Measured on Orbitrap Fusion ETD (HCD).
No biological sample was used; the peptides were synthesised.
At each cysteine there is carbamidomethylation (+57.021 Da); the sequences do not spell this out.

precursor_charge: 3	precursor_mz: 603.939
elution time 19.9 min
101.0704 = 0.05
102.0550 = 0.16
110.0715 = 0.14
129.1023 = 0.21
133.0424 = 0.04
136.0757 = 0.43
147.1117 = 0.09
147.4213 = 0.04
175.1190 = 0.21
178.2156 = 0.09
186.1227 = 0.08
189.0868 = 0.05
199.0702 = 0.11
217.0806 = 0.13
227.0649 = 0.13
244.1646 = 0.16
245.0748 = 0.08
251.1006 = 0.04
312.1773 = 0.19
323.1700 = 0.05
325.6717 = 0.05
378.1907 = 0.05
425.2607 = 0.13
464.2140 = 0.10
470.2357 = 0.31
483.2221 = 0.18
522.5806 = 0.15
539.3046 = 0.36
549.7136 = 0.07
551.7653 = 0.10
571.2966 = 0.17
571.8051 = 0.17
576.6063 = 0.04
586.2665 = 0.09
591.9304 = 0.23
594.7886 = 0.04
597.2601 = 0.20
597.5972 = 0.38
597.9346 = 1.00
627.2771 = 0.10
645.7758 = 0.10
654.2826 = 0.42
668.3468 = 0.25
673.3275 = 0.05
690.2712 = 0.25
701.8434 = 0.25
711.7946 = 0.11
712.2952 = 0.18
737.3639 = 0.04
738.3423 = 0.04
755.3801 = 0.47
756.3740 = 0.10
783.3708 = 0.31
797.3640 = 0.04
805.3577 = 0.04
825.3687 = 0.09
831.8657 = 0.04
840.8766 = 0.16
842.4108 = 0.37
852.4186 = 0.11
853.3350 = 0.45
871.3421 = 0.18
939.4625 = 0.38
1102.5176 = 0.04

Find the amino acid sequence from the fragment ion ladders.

The precursor ion (m/z 603.939, charge 3+) has a neutral mass of 1808.795 Da.

Stepping through the y ions from the C-terminus, beginning from water plus a proton (19.018):
y1 175.1190: +156.1012 = R
y2 312.1773: +137.0583 = H
y3 425.2607: +113.0834 = L/I
y4 539.3046: +114.0439 = N
y5 668.3468: +129.0422 = E
y6 755.3801: +87.0333 = S
y7 842.4108: +87.0307 = S
y8 939.4625: +97.0517 = P
y9 1102.5176: +163.0551 = Y
MH+ exceeds the last y ion by 707.28, corresponding to residues left unassigned

b ladder, read from the N-terminal end, beginning with a proton (1.007):
b2 245.0748: +244.0675 = a gap consistent with D + E
b 871.3421: +626.2673 = residues left unassigned

Given the precursor mass, the b ion at 245.0748 and the y ion at 1102.5176 break bonds that are 463.22 apart: residues left unassigned

The steps fix {244.0675}{463.22}YPSSENLHR, where a mass stands for residues that they leave open. I and L are not distinguished.

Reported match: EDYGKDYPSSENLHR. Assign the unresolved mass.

244.0675 Da is ED, whose residues add up to 244.070.
463.22 Da is YGKD, whose residues add up to 463.207.
Calculated mass 1808.797 Da; observed 1808.795 Da.

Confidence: 0.99
Fragment assignments:
597.9346	parent-H2O 3+
755.3801	y6
853.3350	b7-H2O
136.0757	immonium Y
939.4625	y8
842.4108	y7
539.3046	y4
470.2357	y8 2+
783.3708	y13 2+
701.8434	y12 2+
690.2712	b6-H2O
668.3468	y5
175.1190	y1
312.1773	y2
871.3421	b7
840.8766	y14 2+
102.0550	a1
522.5806	y13 3+
110.0715	immonium H
217.0806	a2
227.0649	b2-H2O
425.2607	y3
464.2140	int(DYGK)
756.3740	y6 isotope
551.7653	y9 2+
245.0748	b2
186.1227	int(GK)
673.3275	y11 2+
325.6717	y5-H2O 2+
378.1907	y6 2+
738.3423	y6-NH3
737.3639	y6-H2O
1102.5176	y9